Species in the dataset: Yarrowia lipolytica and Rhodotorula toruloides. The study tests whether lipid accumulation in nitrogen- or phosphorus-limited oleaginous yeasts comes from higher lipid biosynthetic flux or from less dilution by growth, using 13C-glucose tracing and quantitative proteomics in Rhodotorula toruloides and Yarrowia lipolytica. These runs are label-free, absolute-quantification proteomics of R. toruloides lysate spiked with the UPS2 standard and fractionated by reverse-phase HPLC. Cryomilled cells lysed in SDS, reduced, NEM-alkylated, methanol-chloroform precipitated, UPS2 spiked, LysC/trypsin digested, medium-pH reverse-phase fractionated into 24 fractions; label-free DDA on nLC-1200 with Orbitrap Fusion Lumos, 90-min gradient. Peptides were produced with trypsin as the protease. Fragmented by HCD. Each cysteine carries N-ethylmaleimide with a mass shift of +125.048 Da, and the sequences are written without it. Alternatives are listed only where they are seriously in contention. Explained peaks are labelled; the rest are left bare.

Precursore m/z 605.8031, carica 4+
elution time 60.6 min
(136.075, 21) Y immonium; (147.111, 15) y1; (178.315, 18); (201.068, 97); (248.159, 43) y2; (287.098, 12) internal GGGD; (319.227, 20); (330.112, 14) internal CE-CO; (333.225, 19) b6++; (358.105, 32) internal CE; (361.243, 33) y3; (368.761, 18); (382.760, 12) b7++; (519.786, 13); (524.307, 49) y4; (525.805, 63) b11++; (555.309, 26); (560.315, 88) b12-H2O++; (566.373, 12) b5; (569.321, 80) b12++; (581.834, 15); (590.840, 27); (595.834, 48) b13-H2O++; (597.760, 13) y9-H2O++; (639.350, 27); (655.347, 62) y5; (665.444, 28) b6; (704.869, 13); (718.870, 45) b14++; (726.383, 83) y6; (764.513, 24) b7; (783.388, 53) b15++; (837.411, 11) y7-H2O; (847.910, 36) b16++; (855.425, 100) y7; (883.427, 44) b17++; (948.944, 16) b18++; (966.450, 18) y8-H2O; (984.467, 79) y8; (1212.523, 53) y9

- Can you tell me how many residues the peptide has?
  Residue count: 22.

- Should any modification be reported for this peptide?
  Nope.

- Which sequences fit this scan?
  RKPLAVVGGGDSACEEAMYLTK (confident)

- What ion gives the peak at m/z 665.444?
  m/z 665.444 is due to b6, that is, the first 6 residues (RKPLAV), charge 1+.

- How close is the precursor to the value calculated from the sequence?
  We calculate m/z 605.8042, so the error is -1.8 ppm.